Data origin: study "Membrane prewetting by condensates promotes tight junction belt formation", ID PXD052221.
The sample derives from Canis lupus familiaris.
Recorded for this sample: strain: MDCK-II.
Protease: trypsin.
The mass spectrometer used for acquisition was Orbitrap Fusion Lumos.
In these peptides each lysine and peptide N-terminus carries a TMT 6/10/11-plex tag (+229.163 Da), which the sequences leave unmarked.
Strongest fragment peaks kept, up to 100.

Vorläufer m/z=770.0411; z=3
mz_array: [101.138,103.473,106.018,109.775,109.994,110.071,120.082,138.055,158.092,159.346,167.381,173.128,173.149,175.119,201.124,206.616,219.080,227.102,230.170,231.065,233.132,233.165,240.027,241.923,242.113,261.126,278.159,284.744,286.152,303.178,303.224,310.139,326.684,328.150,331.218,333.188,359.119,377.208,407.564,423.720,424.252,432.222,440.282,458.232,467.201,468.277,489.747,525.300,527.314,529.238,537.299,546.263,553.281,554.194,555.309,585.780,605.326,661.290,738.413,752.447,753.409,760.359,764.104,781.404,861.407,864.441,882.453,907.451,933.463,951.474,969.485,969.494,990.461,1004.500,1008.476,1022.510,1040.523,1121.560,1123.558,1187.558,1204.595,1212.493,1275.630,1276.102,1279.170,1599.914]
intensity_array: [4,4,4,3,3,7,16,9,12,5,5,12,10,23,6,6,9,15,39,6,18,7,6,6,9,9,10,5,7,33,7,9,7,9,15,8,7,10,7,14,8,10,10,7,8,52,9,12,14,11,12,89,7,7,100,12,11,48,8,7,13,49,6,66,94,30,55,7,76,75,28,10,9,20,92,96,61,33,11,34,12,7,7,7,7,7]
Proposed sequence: THSPETSAM[+15.9949]LFTVDNEAGR [99%]
Elemental formula: C94[13C]4H155N26[15N]O35S
Calculated mass: 2307.1004 Da
Precursor error: +0.5 ppm
Bonds covered: 17 of 18
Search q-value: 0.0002
Measured neutral mass: 2307.101 Da
Residues whose order the peaks leave open: A17-G18
Fragment assignments: 110.071 = immonium H, 120.082 = immonium F, 158.092 = y1-NH3, 173.128 = internal-TV-CO, 175.119 = y1, 201.124 = internal-TV, 219.080 = internal-AM[+15.9949], 227.102 = internal-PE, 230.170 = cleaved tag, 233.132 = internal-M[+15.9949]L-CO, 261.126 = internal-M[+15.9949]L, 278.159 = b3^2+, 286.152 = y3-NH3, 303.178 = y3, 303.224 = a1, 310.139 = internal-PET-H2O, 326.684 = b4^2+, 328.150 = internal-PET, 331.218 = b1, 359.119 = internal-DNE, 432.222 = y4, 440.282 = a2, 468.277 = b2, 527.314 = a3, 529.238 = y5-NH3, 537.299 = b3-H2O, 546.263 = y5, 555.309 = b3, 661.290 = y6, 753.409 = a5, 760.359 = y7, 781.404 = b5, 861.407 = y8, 864.441 = b6-H2O, 882.453 = b6, 951.474 = b7-H2O, 969.485 = b7, 990.461 = y9-H2O, 1008.476 = y9, 1022.510 = b8-H2O, 1040.523 = b8, 1121.560 = y10, 1123.558 = b9-CH4SO, 1187.558 = b9, 1204.595 = y11-CH4SO, 1275.630 = y12-CH4SO